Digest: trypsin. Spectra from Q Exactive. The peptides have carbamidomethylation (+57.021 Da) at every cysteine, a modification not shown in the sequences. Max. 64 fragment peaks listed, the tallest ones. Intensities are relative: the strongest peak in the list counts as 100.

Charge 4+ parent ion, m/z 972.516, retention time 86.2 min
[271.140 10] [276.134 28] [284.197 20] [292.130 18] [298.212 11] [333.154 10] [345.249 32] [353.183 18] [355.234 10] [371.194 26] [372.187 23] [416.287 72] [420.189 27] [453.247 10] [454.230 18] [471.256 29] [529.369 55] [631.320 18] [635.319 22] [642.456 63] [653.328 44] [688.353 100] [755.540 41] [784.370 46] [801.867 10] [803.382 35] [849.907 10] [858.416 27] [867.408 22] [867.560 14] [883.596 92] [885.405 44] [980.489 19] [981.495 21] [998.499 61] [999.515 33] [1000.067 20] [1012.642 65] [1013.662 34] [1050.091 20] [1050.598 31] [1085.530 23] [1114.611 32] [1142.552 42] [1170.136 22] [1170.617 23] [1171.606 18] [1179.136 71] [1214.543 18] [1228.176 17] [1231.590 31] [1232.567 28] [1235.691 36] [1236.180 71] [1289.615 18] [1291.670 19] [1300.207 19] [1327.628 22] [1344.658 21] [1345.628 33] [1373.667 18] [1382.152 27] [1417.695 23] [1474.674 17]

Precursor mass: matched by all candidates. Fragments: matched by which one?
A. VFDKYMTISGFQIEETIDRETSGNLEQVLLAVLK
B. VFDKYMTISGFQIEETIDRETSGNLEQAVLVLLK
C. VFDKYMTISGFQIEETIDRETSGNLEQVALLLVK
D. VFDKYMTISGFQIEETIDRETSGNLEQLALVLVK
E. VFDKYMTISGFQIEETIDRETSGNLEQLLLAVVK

Candidate E, VFDKYMTISGFQIEETIDRETSGNLEQLLLAVVK. The number of matched b and y ions is 15 for A, 15 for B, 15 for C, 16 for D and 19 for E.

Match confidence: 0.99
Peak assignments:
y8: 883.60
y4: 416.29
y21++: 1179.14
y9: 1012.64
y6: 642.46
b8: 998.50
y5: 529.37
b6: 784.37
b7: 885.41
b5: 653.33
b10: 1142.55
y7: 755.54
y22++: 1235.69
y3: 345.25
y20++: 1114.61
y19++ isotope: 1050.60
int FQ: 276.13
int SGFQ: 420.19
int QIE: 371.19
y21-NH3++: 1170.62
int SGNL: 372.19
b12: 1417.70
b9: 1085.53
y21-H2O++: 1170.14
b7-H2O: 867.41
b5-H2O: 635.32
b8-H2O isotope: 981.50
y19++: 1050.09
int LAV: 284.20
b8-H2O: 980.49
b11: 1289.62
int QIE-H2O: 353.18
int SGF: 292.13
int LLA: 298.21
int GFQ: 333.15
int QLL: 355.23